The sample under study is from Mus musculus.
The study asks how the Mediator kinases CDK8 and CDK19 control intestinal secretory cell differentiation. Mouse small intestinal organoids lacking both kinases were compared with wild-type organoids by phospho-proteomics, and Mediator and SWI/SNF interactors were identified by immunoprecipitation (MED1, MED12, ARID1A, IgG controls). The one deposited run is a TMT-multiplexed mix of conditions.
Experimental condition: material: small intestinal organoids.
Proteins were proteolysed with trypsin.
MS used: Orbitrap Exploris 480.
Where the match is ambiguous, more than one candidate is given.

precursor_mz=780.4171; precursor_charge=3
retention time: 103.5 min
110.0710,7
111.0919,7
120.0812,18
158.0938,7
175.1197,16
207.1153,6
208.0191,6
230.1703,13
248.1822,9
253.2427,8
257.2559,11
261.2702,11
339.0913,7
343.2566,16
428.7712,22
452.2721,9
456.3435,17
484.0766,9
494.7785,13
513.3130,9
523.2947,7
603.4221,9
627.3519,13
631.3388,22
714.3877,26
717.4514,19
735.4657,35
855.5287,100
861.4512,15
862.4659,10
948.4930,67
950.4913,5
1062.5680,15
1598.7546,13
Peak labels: 175.12 [y1], 513.31 [y5], 627.35 [y7], 714.39 [y8], 861.45 [y9], 948.49 [y10], 343.26 [b1], 456.34 [b2], 717.45 [b5], 158.09 [y1-NH3], 120.08 [F immonium], 230.17 [intact tag]
Top hit: (tmt)-LIFGGTMGSNALSFSGGPGALR
Reliability: strong
Modified residues: a TMT 6/10/11-plex tag on the N-terminus
Elemental formula: C101[13C]4H168N27[15N]O30S
Calculated mass: 2338.2306 Da
Error: -0.5 ppm
Matched intensity: 41%
Bonds covered: 9 of 21
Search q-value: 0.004
Protein: Keratin, type II cytoskeletal 7 (Krt7, Q9DCV7)
Position in protein: 420-441
Stretches of unproven order: F3-G5, T6-L12, P18-L21